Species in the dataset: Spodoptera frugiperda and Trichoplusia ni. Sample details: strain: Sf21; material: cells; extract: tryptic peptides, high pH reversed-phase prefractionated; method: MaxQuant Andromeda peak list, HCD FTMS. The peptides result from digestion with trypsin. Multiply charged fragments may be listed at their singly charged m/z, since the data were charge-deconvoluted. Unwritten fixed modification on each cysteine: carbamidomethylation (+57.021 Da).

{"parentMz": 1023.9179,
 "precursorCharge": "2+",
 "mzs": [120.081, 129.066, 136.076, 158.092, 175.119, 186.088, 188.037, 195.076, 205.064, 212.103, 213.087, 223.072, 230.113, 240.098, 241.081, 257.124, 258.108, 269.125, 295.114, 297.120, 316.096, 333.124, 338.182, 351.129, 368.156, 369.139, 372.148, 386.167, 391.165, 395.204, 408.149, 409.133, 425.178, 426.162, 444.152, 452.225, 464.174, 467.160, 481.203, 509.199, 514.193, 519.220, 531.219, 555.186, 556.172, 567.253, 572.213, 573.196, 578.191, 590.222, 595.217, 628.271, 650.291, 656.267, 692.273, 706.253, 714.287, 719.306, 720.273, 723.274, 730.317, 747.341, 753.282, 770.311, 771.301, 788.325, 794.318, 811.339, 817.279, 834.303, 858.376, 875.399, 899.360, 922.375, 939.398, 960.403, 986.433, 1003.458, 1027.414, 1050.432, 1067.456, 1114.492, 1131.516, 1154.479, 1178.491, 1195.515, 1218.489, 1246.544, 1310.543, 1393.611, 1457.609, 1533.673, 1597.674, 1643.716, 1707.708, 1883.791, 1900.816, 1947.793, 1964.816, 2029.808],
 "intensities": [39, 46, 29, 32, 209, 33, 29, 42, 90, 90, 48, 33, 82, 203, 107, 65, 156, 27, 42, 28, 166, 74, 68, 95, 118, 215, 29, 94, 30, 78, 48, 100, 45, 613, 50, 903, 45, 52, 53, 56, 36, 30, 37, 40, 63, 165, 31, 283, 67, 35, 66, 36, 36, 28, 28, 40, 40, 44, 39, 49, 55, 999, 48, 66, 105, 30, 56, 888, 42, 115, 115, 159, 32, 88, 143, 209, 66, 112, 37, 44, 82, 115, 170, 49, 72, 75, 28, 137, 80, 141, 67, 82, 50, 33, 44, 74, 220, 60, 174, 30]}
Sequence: QEQGM[Oxidation]FDQQQPM[Oxidation]DGGYR
Est. probability: 0.99
Modifications: oxidation on M5 and oxidation on M12; Error: +0.2 ppm; Backbone bonds with an ion: 14 of 16; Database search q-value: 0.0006; Residues the ladder does not order: Q1-E2, G4-M5
Ions assigned: imm. F (120.081), imm. Y (136.076), y1-NH3 (158.092), y1 (175.119), internal QG (186.088), internal GM[Oxidation] (205.064), a2 (230.113), b2-H2O (240.098), b2-NH3 (241.081), internal QQ (257.124), b2 (258.108), internal QGM[Oxidation] (333.124), y2 (338.182), b3-H2O (368.156), b3-NH3 (369.139), internal DQQ (372.148), b3 (386.167), y3 (395.204), b4-H2O (425.178), b4-NH3 (426.162), y4 (452.225), internal GM[Oxidation]FD (467.160), internal FDQQ (519.220), y5 (567.253), b5-H2O (572.213), b5-NH3 (573.196), b5 (590.222), y6-CH4SO (650.291), y6 (714.287), y7-CH4SO (747.341), b7-CH4SO (788.325), y7-NH3 (794.318), y7 (811.339), b7-H2O (834.303), y8-CH4SO (875.399), y8-NH3 (922.375), y8 (939.398), y9-CH4SO (1003.458), y9-NH3 (1050.432), y9 (1067.456), y10-CH4SO (1131.516), y10-NH3 (1178.491), y10 (1195.515), b10-H2O (1218.489), y11-CH4SO (1246.544), y11 (1310.543), y12-CH4SO (1393.611), y12 (1457.609), y14-CH4SO (1597.674)